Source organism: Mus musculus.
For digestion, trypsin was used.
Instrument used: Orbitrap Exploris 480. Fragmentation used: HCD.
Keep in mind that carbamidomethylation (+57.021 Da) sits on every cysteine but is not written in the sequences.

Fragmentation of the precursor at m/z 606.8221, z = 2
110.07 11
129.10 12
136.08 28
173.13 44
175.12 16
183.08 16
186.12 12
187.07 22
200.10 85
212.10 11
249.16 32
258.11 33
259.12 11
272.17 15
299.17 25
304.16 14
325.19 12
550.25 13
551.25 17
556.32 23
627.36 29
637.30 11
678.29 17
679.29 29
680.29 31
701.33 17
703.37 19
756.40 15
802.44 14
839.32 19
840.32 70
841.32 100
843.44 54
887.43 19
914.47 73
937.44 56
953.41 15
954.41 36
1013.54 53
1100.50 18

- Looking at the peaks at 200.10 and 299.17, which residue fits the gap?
  Here the gap is 99.07, a match for valine (V) with its residue mass of 99.07.

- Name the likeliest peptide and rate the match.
  1. AQVASEAGAGVPR - 99%

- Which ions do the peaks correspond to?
  175.12 [y(1)]; 183.08 [b(2)-17]; 200.10 [b(2)]; 258.11 [EAG internal]; 272.17 [y(2)]; 299.17 [b(3)]; 325.19 [AGVP internal]; 556.32 [y(6)]; 627.36 [y(7)]; 756.40 [y(8)]; 843.44 [y(9)]; 914.47 [y(10)]; 1013.54 [y(11)]

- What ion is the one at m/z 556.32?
  The ion y(6) gives the peak at m/z 556.32; it corresponds to the last 6 residues (GAGVPR), charge 1+.

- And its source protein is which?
  EH domain-binding protein 1-like protein 1 (Ehbp1l1, Q99MS7), residues 1173 to 1185.